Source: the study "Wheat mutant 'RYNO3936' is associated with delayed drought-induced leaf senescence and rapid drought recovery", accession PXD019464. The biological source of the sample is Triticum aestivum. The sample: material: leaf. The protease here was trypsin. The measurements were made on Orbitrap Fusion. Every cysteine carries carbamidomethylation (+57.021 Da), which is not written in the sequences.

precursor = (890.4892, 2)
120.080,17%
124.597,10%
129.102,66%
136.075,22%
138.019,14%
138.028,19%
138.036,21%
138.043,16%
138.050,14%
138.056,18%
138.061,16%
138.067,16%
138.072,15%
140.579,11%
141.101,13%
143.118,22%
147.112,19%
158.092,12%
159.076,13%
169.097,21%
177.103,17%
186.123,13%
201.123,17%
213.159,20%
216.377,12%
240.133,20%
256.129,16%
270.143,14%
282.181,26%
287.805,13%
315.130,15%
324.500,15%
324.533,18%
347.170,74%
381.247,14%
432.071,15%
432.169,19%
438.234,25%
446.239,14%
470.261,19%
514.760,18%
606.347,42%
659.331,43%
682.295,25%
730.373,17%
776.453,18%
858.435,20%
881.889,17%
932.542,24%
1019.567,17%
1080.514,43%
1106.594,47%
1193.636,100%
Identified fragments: y1 +K at 147.112, y6 at 606.347, y8 +AV at 776.453, y10 +GV at 932.542, y11 +S at 1019.567, y12 +S at 1106.594, y13 +S at 1193.636, b2 +LS at 201.123, y1-H2O at 129.102, b3-H2O at 282.181, b5-H2O at 470.261
Likeliest peptide: LSVSTVSSSGVAVTSTAVK [90%]
Elemental formula: C75H134N20O29 | Matched intensity: 33% | Backbone bonds with an ion: 8 of 18 | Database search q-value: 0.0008 | Order not shown by the fragments: L1-S2, V3-V6, G10-V11, A12-V13, T14-V18